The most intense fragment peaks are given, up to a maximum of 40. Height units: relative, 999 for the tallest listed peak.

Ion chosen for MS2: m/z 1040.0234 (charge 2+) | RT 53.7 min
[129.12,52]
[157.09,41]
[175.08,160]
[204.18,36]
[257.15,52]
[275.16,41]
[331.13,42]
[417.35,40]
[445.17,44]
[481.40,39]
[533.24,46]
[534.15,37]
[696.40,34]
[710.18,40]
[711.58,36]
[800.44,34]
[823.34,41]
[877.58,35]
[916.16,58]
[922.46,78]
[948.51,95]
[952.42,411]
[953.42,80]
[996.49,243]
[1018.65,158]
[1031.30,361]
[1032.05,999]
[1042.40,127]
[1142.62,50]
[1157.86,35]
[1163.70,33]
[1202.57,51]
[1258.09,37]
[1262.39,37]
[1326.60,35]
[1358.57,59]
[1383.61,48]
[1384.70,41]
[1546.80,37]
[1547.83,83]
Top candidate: RYNVYGYTGQGVFSNVVR - 90%
Modifications: none
Theoretical neutral mass: 2078.0334 Da
Mass error: -0.5 ppm
Share of listed intensity explained: 28%
Backbone bonds with an ion: 8 of 17
Measured neutral mass: 2078.032 Da
Order not shown by the fragments: R1-N3, T8-Q10, G11-V12, F13-V17
Peaks accounted for: 1031.30 is p-H2O 2+, 175.08 is y1, 1358.57 is b12, 129.12 is a1, 257.15 is y2-NH3, 1202.57 is b10, 1383.61 is y13, 533.24 is b4, 157.09 is y1-H2O, 1384.70 is y13 isotope, 823.34 is y15 2+, 1546.80 is y14, 1326.60 is y12, 877.58 is y8, 696.40 is b5, 1163.70 is y11

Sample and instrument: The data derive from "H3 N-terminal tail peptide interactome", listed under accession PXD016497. organism=Xenopus laevis. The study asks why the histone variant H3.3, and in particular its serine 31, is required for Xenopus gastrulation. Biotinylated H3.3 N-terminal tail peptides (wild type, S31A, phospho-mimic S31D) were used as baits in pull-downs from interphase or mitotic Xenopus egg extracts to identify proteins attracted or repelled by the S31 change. The sample: material: egg extract; extract: biotinylated H3.3 N-terminal tail peptide pull-down, streptavidin beads. Digest: trypsin. MS/MS on Orbitrap Fusion, fragmentation by HCD. Expect fragment mass errors of up to 0.5 m/z.